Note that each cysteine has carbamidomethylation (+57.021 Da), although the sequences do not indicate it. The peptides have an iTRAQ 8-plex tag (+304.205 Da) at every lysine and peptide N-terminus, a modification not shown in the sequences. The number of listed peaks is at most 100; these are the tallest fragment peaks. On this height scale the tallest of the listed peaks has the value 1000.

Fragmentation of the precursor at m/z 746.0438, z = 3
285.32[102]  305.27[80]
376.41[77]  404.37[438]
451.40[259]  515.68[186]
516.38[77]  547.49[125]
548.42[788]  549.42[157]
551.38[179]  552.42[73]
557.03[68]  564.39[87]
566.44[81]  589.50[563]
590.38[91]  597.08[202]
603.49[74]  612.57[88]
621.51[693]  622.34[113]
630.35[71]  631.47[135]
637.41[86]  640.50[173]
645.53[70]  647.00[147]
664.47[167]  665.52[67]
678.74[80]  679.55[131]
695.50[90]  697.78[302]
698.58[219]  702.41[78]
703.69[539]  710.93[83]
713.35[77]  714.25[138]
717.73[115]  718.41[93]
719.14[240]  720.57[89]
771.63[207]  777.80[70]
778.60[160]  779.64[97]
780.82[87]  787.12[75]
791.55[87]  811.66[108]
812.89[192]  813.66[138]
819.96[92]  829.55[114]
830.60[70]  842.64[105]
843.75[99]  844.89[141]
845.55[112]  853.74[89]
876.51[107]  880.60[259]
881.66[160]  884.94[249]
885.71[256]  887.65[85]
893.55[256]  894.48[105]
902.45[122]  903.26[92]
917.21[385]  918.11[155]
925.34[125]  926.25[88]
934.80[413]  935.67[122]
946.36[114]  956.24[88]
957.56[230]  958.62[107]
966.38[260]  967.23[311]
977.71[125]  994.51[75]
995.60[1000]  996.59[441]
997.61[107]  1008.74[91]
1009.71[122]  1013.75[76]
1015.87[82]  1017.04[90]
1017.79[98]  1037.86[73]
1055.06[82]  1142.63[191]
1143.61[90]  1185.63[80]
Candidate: VFITDDFHDM[Oxidation]M[Oxidation]PK (99%)
Calculated mass: 2235.1165 Da | Error: -3.1 ppm | Cleavages seen: 11 of 12 | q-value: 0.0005 | Source protein: Endoplasmin (Hsp90b1, Q66HD0) | Location: 416-428 | Measured neutral mass: 2235.110 Da
Peak labels:
ion	m/z
a1	376.41
b1	404.37
y1	451.40
y2	548.42
y2 13C	549.42
b2	551.38
b2 13C	552.42
y7++	621.51
b8++	640.50
b3	664.47
b3 13C	665.52
y8++	678.74
y3	695.50
b9++	697.78
b10++	771.63
y10++	787.12
y4	842.64
b11++	844.89
b5	880.60
b5 13C	881.66
b12++	893.55
y12++	917.21
y5	957.56
y5 13C	958.62
b6	995.60
b6 13C	996.59
b7	1142.63
b7 13C	1143.61

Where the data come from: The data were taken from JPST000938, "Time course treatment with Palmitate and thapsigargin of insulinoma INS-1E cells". Taxon: Rattus rattus. Sample details: material: INS-1E insulinoma cells; strain: INS-1E. Proteolytic enzyme: trypsin. Fragmentation was carried out by CID, with LTQ Orbitrap Velos as the instrument. Expect fragment mass errors of up to 0.5 m/z.